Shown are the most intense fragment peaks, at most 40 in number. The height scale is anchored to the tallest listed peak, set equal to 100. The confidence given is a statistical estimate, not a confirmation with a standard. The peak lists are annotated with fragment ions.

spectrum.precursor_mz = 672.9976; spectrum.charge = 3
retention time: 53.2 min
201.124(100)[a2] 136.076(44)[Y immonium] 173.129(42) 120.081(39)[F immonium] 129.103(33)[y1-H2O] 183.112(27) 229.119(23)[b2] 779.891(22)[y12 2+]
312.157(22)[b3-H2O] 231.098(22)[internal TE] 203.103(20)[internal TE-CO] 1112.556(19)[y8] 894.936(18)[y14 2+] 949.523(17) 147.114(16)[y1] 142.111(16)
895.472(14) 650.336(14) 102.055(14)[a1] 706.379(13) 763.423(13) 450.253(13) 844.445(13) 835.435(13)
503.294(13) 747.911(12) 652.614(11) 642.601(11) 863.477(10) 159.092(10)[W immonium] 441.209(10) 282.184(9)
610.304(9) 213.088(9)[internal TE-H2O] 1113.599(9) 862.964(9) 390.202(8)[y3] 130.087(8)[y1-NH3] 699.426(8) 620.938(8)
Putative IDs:
* EVTEFGNKYWLM[+15.9949]LNEK (confidence 0.90)
Modifications: oxidation on M12
Molecular formula: C92H137N21O28S
Theoretical neutral mass: 2015.9663 Da
Protein match: Prostaglandin E synthase 2 (PTGES2, Q9H7Z7)
Residues: 201-216
Organism: Homo sapiens
Stretches of unproven order: E1-V2, T3-E4, F5-K8, Y9-L13, N14-E15

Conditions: Taxon: Homo sapiens. The peptides come from proteins digested with trypsin. The experiment used HCD for fragmentation.